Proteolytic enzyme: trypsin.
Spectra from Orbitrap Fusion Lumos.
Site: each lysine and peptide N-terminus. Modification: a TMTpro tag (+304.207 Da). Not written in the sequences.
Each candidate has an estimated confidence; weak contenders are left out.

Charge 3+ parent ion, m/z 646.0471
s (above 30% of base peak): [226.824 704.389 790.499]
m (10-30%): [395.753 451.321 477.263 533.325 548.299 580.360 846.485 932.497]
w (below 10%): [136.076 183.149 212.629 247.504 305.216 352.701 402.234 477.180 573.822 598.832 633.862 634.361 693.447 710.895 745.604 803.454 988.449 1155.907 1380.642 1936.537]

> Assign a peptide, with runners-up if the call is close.
GN(deam)AVGVELTPLEK (0.98)

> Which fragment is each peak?
- 305.216: cleaved tag
- 395.753: y4++
- 451.321: y1
- 477.263: b2
- 548.299: b3
- 580.360: y2
- 693.447: y3
- 704.389: b5
- 790.499: y4
- 803.454: b6
- 932.497: b7

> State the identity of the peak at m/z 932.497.
Ion b7 is the peak at m/z 932.497: the first 7 residues (GNAVGVE), charge 1+.

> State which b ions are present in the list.
b2, b3, b5, b6 and b7.

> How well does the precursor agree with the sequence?
A theoretical m/z of 646.0464 puts the error at +1.1 ppm.

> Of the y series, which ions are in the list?
y1, y2, y3 and y4.